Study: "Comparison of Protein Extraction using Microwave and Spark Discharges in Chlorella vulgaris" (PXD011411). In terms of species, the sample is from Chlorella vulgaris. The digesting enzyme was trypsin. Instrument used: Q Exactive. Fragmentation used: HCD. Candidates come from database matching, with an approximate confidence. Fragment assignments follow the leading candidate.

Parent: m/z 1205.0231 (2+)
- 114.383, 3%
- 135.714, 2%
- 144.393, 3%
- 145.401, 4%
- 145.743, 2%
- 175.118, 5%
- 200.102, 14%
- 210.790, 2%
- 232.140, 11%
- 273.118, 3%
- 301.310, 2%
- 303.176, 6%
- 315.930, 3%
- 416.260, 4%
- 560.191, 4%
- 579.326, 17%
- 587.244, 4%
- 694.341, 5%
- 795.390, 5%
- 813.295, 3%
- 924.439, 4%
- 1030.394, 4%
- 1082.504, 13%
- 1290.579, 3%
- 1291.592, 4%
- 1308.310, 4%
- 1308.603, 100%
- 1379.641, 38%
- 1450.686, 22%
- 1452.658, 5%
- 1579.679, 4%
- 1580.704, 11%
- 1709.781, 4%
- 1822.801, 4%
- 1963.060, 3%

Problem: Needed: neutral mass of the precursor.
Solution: Take the m/z, subtract 1.00728, multiply what remains by 2, and you get 2408.032 Da.

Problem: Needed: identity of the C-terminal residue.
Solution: Arginine, R.

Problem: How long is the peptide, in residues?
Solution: Residue count: 23.

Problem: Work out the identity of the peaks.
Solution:
* 175.118 = y1 +R
* 232.140 = y2 +G
* 303.176 = y3 +A
* 416.260 = y4 +L
* 579.326 = y5 +Y
* 694.341 = y6 +D
* 795.390 = y7 +T
* 924.439 = y8 +E
* 1082.504 = y10 +SA
* 1308.603 = y12 +PE
* 1379.641 = y13 +A
* 1450.686 = y14 +A
* 1822.801 = y17 +NEE
* 200.102 = b2 +AQ
* 587.244 = b6
* 1030.394 = b10
* 1290.579 = y12-H2O
* 1291.592 = y12-NH3
* 813.295 = b8-NH3
* 273.118 = internal ANS

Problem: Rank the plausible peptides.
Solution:
#1 AQANSDNEEAAPESAETDYLAGR - 99%

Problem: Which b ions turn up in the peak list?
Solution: b2, b6 and b10.